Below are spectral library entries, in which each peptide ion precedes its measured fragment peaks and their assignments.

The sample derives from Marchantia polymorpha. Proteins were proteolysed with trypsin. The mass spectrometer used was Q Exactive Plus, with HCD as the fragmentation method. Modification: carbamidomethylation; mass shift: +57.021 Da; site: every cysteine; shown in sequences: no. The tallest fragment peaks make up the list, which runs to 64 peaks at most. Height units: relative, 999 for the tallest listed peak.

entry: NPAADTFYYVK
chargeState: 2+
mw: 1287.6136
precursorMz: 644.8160
peakList:
- mz: 115.087
  int: 88
- mz: 120.081
  int: 146
  ion: "imm. F"
- mz: 129.102
  int: 337
  ion: "y1-H2O"
- mz: 130.086
  int: 295
  ion: "y1-NH3"
- mz: 136.075
  int: 681
  ion: "imm. Y"
- mz: 141.102
  int: 317
  ion: "internal PA-CO"
- mz: 143.118
  int: 130
- mz: 147.112
  int: 628
  ion: "y1"
- mz: 159.113
  int: 96
- mz: 169.096
  int: 342
  ion: "internal PA"
- mz: 171.113
  int: 179
- mz: 173.129
  int: 169
- mz: 175.119
  int: 240
- mz: 184.108
  int: 346
  ion: "a2"
- mz: 186.088
  int: 94
- mz: 187.108
  int: 159
- mz: 195.076
  int: 473
  ion: "b2-NH3"
- mz: 201.123
  int: 113
- mz: 212.102
  int: 999
  ion: "b2"
- mz: 215.139
  int: 111
- mz: 222.123
  int: 84
- mz: 224.103
  int: 156
- mz: 240.134
  int: 125
  ion: "internal PAA"
- mz: 243.133
  int: 86
- mz: 246.181
  int: 394
  ion: "y2"
- mz: 249.086
  int: 277
- mz: 250.118
  int: 413
- mz: 255.143
  int: 178
  ion: "a3"
- mz: 265.129
  int: 195
  ion: "b3-H2O"
- mz: 266.113
  int: 553
  ion: "b3-NH3"
- mz: 272.170
  int: 184
- mz: 278.113
  int: 197
- mz: 282.181
  int: 106
- mz: 283.140
  int: 392
  ion: "b3"
- mz: 284.197
  int: 158
- mz: 337.151
  int: 104
  ion: "b4-NH3"
- mz: 355.161
  int: 150
  ion: "internal PAAD"
- mz: 364.149
  int: 89
  ion: "internal DTF"
- mz: 393.137
  int: 195
- mz: 409.243
  int: 422
  ion: "y3"
- mz: 510.715
  int: 86
- mz: 527.215
  int: 102
  ion: "internal DTFY"
- mz: 544.259
  int: 154
- mz: 572.307
  int: 359
  ion: "y4"
- mz: 587.793
  int: 500
  ion: "y10++"
- mz: 592.783
  int: 117
- mz: 627.786
  int: 496
- mz: 635.812
  int: 90
  ion: "prec-H2O++"
- mz: 683.263
  int: 106
- mz: 719.375
  int: 320
  ion: "y5"
- mz: 793.404
  int: 137
- mz: 820.420
  int: 487
  ion: "y6"
- mz: 846.326
  int: 89
- mz: 858.342
  int: 143
- mz: 859.347
  int: 266
- mz: 906.489
  int: 142
- mz: 917.442
  int: 119
  ion: "y7-H2O"
- mz: 935.450
  int: 644
  ion: "y7"
- mz: 987.383
  int: 140
- mz: 988.370
  int: 244
- mz: 1006.484
  int: 968
  ion: "y8"
- mz: 1077.522
  int: 706
  ion: "y9"
- mz: 1101.471
  int: 160
- mz: 1188.500
  int: 110
Estimated confidence: 99%

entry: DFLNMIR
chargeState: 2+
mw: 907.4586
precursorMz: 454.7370
peakList:
- mz: 120.081
  int: 215
  ion: "imm. F"
- mz: 129.102
  int: 20
- mz: 130.065
  int: 31
- mz: 158.092
  int: 18
  ion: "y1-NH3"
- mz: 172.076
  int: 19
- mz: 175.086
  int: 98
- mz: 175.119
  int: 138
  ion: "y1"
- mz: 183.112
  int: 13
- mz: 190.086
  int: 30
- mz: 217.097
  int: 64
- mz: 217.136
  int: 13
  ion: "internal MI-CO"
- mz: 218.080
  int: 11
- mz: 228.134
  int: 51
  ion: "internal LN"
- mz: 233.164
  int: 39
  ion: "internal FL-CO"
- mz: 235.107
  int: 999
  ion: "a2"
- mz: 243.132
  int: 11
- mz: 245.091
  int: 43
  ion: "b2-H2O"
- mz: 245.130
  int: 10
  ion: "internal MI"
- mz: 246.091
  int: 22
  ion: "internal NM"
- mz: 261.160
  int: 12
  ion: "internal FL"
- mz: 263.102
  int: 262
  ion: "b2"
- mz: 271.176
  int: 35
  ion: "y2-NH3"
- mz: 288.203
  int: 65
  ion: "y2"
- mz: 323.687
  int: 11
  ion: "y5++"
- mz: 359.175
  int: 41
  ion: "internal LNM"
- mz: 376.187
  int: 16
  ion: "b3"
- mz: 402.215
  int: 28
  ion: "y3-NH3"
- mz: 419.244
  int: 118
  ion: "y3"
- mz: 432.225
  int: 17
- mz: 516.260
  int: 73
  ion: "y4-NH3"
- mz: 533.286
  int: 559
  ion: "y4"
- mz: 533.371
  int: 10
- mz: 544.253
  int: 31
- mz: 629.343
  int: 44
  ion: "y5-NH3"
- mz: 646.369
  int: 702
  ion: "y5"
- mz: 657.338
  int: 19
- mz: 803.421
  int: 39
- mz: 804.408
  int: 17
Estimated confidence: 99%

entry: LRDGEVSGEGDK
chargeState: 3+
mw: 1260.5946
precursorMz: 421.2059
peakList:
- mz: 102.055
  int: 109
  ion: "imm. E"
- mz: 110.071
  int: 80
- mz: 112.087
  int: 58
  ion: "imm. R-NH3"
- mz: 116.082
  int: 59
- mz: 117.066
  int: 87
  ion: "internal SG-CO"
- mz: 120.081
  int: 68
- mz: 128.081
  int: 50
- mz: 129.065
  int: 61
- mz: 129.102
  int: 428
  ion: "y1-H2O"
- mz: 130.086
  int: 150
  ion: "y1-NH3"
- mz: 134.060
  int: 47
- mz: 136.075
  int: 190
- mz: 145.061
  int: 284
  ion: "internal SG"
- mz: 147.113
  int: 256
  ion: "y1"
- mz: 152.071
  int: 50
- mz: 157.061
  int: 47
- mz: 158.092
  int: 69
- mz: 159.076
  int: 73
  ion: "internal GE-CO"
- mz: 159.112
  int: 46
- mz: 171.076
  int: 57
- mz: 171.111
  int: 46
- mz: 175.119
  int: 428
- mz: 183.112
  int: 84
- mz: 187.070
  int: 63
  ion: "internal GE"
- mz: 199.181
  int: 82
- mz: 201.123
  int: 67
- mz: 222.124
  int: 44
- mz: 226.118
  int: 63
- mz: 235.142
  int: 59
- mz: 244.164
  int: 59
- mz: 253.165
  int: 52
  ion: "b2-NH3"
- mz: 262.140
  int: 59
  ion: "y2"
- mz: 270.191
  int: 62
  ion: "b2"
- mz: 272.147
  int: 66
- mz: 286.144
  int: 57
  ion: "b5++"
- mz: 296.632
  int: 46
  ion: "y6++"
- mz: 299.171
  int: 47
- mz: 312.675
  int: 72
- mz: 319.161
  int: 226
  ion: "y3"
- mz: 321.680
  int: 103
- mz: 331.179
  int: 66
- mz: 348.203
  int: 47
- mz: 357.223
  int: 144
  ion: "a3"
- mz: 382.169
  int: 51
- mz: 403.208
  int: 76
- mz: 404.178
  int: 161
- mz: 404.225
  int: 77
- mz: 430.188
  int: 65
  ion: "y4-H2O"
- mz: 442.237
  int: 114
  ion: "b4"
- mz: 448.203
  int: 115
  ion: "y4"
- mz: 505.226
  int: 347
  ion: "y5"
- mz: 543.294
  int: 173
- mz: 571.282
  int: 999
  ion: "b5"
- mz: 577.256
  int: 45
- mz: 578.255
  int: 68
- mz: 592.257
  int: 606
  ion: "y6"
- mz: 613.272
  int: 51
- mz: 614.263
  int: 59
- mz: 639.330
  int: 57
- mz: 642.358
  int: 87
  ion: "a6"
- mz: 670.345
  int: 146
  ion: "b6"
- mz: 691.324
  int: 70
  ion: "y7"
- mz: 1066.449
  int: 45
- mz: 1068.159
  int: 48
Estimated confidence: 99%

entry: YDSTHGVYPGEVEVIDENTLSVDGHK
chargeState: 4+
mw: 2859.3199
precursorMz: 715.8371
peakList:
- mz: 102.055
  int: 392
  ion: "imm. E"
- mz: 110.071
  int: 123
  ion: "imm. H"
- mz: 120.081
  int: 414
- mz: 129.102
  int: 198
  ion: "y1-H2O"
- mz: 136.075
  int: 999
  ion: "imm. Y"
- mz: 147.113
  int: 155
  ion: "y1"
- mz: 155.081
  int: 213
  ion: "internal PG"
- mz: 183.112
  int: 140
  ion: "internal LS-H2O"
- mz: 185.164
  int: 344
  ion: "internal VI-CO"
- mz: 195.088
  int: 96
  ion: "internal HG"
- mz: 198.087
  int: 119
  ion: "internal NT-H2O"
- mz: 201.123
  int: 491
  ion: "internal LS"
- mz: 211.107
  int: 103
  ion: "internal EV-H2O"
- mz: 213.159
  int: 160
  ion: "internal VI"
- mz: 216.097
  int: 139
  ion: "internal NT"
- mz: 229.118
  int: 825
  ion: "internal EV"
- mz: 245.076
  int: 184
  ion: "internal DE"
- mz: 256.129
  int: 97
- mz: 279.096
  int: 113
  ion: "b2"
- mz: 284.123
  int: 531
  ion: "internal PGE"
- mz: 328.186
  int: 228
  ion: "internal VEV"
- mz: 341.192
  int: 343
  ion: "y3"
- mz: 358.160
  int: 129
  ion: "internal EVE"
- mz: 366.669
  int: 129
- mz: 383.195
  int: 156
  ion: "internal PGEV"
- mz: 448.199
  int: 179
- mz: 456.220
  int: 285
  ion: "y4"
- mz: 512.234
  int: 213
  ion: "internal PGEVE"
- mz: 522.224
  int: 116
- mz: 539.232
  int: 97
  ion: "b10++"
- mz: 555.294
  int: 169
- mz: 603.756
  int: 279
  ion: "b11++"
- mz: 607.349
  int: 195
- mz: 607.784
  int: 252
  ion: "y11++"
- mz: 608.272
  int: 125
- mz: 611.302
  int: 177
  ion: "internal PGEVEV"
- mz: 642.320
  int: 910
  ion: "y6"
- mz: 653.291
  int: 143
  ion: "b12++"
- mz: 655.815
  int: 126
  ion: "y12-NH3++"
- mz: 661.255
  int: 157
  ion: "b6"
- mz: 664.327
  int: 361
  ion: "y12++"
- mz: 706.418
  int: 181
- mz: 713.861
  int: 291
  ion: "y13++"
- mz: 717.809
  int: 105
  ion: "b13++"
- mz: 732.331
  int: 172
  ion: "a7"
- mz: 755.402
  int: 389
  ion: "y7"
- mz: 760.324
  int: 725
  ion: "b7"
- mz: 769.379
  int: 131
  ion: "y14-H2O++"
- mz: 778.383
  int: 183
  ion: "y14++"
- mz: 807.397
  int: 202
- mz: 856.452
  int: 241
  ion: "y8"
- mz: 895.391
  int: 164
  ion: "a8"
- mz: 906.454
  int: 104
- mz: 923.387
  int: 930
  ion: "b8"
- mz: 969.468
  int: 137
  ion: "y18++"
- mz: 970.490
  int: 321
  ion: "y9"
- mz: 986.522
  int: 129
- mz: 1069.528
  int: 97
- mz: 1077.462
  int: 158
  ion: "b10"
- mz: 1099.542
  int: 180
  ion: "y10"
- mz: 1197.547
  int: 102
  ion: "y11-NH3"
- mz: 1206.503
  int: 516
  ion: "b11"
- mz: 1214.561
  int: 464
  ion: "y11"
- mz: 1327.646
  int: 226
  ion: "y12"
Estimated confidence: 99%

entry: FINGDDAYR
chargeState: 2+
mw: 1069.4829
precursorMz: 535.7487
peakList:
- mz: 101.071
  int: 63
- mz: 102.055
  int: 34
- mz: 104.071
  int: 29
- mz: 120.081
  int: 755
  ion: "imm. F"
- mz: 127.087
  int: 38
- mz: 128.094
  int: 53
- mz: 129.102
  int: 129
- mz: 130.086
  int: 64
- mz: 131.118
  int: 83
- mz: 136.076
  int: 84
  ion: "imm. Y"
- mz: 143.118
  int: 80
- mz: 147.113
  int: 118
- mz: 149.045
  int: 38
- mz: 167.055
  int: 172
- mz: 171.149
  int: 27
- mz: 175.119
  int: 207
  ion: "y1"
- mz: 183.112
  int: 43
- mz: 201.123
  int: 188
- mz: 223.063
  int: 28
- mz: 225.123
  int: 59
- mz: 226.118
  int: 47
- mz: 229.118
  int: 38
- mz: 233.165
  int: 906
  ion: "a2"
- mz: 233.189
  int: 32
- mz: 239.094
  int: 127
- mz: 242.149
  int: 121
- mz: 244.128
  int: 33
- mz: 244.165
  int: 114
- mz: 261.161
  int: 120
  ion: "b2"
- mz: 281.050
  int: 47
- mz: 286.149
  int: 27
- mz: 299.061
  int: 610
- mz: 304.159
  int: 72
- mz: 338.181
  int: 29
  ion: "y2"
- mz: 344.976
  int: 33
- mz: 359.028
  int: 88
- mz: 409.219
  int: 112
  ion: "y3"
- mz: 415.036
  int: 203
- mz: 432.221
  int: 28
  ion: "b4"
- mz: 470.177
  int: 56
- mz: 479.234
  int: 79
- mz: 503.107
  int: 47
- mz: 507.268
  int: 42
- mz: 524.247
  int: 108
  ion: "y4"
- mz: 526.738
  int: 29
  ion: "prec-H2O++"
- mz: 601.189
  int: 41
- mz: 606.331
  int: 51
- mz: 639.275
  int: 27
  ion: "y5"
- mz: 644.397
  int: 34
- mz: 696.294
  int: 225
  ion: "y6"
- mz: 713.331
  int: 64
- mz: 716.217
  int: 101
- mz: 732.352
  int: 27
- mz: 777.403
  int: 42
- mz: 793.310
  int: 200
  ion: "y7-NH3"
- mz: 810.337
  int: 999
  ion: "y7"
- mz: 821.301
  int: 42
- mz: 829.297
  int: 243
- mz: 841.398
  int: 54
- mz: 906.379
  int: 38
- mz: 923.413
  int: 62
  ion: "y8"
- mz: 934.387
  int: 42
- mz: 940.326
  int: 54
- mz: 957.344
  int: 28
Estimated confidence: 99%